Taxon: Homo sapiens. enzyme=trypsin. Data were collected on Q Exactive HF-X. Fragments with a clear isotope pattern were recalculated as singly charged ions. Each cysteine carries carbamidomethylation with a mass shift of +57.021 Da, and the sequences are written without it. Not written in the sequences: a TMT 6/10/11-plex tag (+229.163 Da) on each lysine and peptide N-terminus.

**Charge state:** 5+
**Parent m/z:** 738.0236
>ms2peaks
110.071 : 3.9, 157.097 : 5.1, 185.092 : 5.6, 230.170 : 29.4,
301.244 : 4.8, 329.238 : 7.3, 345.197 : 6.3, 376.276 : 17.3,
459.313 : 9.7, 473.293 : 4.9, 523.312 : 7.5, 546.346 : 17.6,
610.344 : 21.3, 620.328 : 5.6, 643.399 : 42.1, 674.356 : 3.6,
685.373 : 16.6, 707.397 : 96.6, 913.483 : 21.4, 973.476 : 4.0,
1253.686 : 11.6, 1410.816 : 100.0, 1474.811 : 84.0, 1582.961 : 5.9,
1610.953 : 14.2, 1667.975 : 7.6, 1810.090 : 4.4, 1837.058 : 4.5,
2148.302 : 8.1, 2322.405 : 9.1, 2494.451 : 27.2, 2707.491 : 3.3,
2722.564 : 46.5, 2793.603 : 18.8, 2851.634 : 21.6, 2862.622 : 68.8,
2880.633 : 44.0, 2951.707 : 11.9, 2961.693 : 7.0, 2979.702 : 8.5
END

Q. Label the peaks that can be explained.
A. {"y1+ +K": 376.276, "y2+ +M(+15.99)": 523.312, "y3+ +S": 610.344, "y4+ +P": 707.397, "b1+ +V": 329.238, "b3+ +SG": 473.293, "b5+ +PD": 685.373, "b7+ +LD": 913.483, "b10+ +LNL": 1253.686, "b11+ +K": 1610.953, "b12+ +G": 1667.975, "b16+": 2322.405, "b18+ +GD": 2494.451, "b20+ +LD": 2722.564, "b21+ +A": 2793.603, "b22+ +S": 2880.633, "b23+ +V": 2979.702, "y2-CH4SO+": 459.313, "y3-CH4SO+": 546.346, "y4-CH4SO+": 643.399, "y4-H2O++": 345.197, "b22-H2O+": 2862.622, "b23-H2O+": 2961.693, "a1+": 301.244, "a11+": 1582.961, "a23+": 2951.707, "PS-CO internal": 157.097, "PS internal": 185.092, "cleaved tag": 230.170}

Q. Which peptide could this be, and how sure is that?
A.
#1 VSGPDLDLNLKGPSLKGDLDASVPSM(+15.99)K - 99%

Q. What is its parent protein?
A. Neuroblast differentiation-associated protein AHNAK (AHNAK, Q09666), residues 5297 to 5323.

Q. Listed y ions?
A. y1, y2, y3 and y4.

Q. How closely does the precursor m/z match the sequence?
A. From the calculated m/z, 738.0229, an error of +0.9 ppm follows.

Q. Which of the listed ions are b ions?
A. b1, b3, b5, b7, b10, b11, b12, b16, b18, b20, b21, b22 and b23.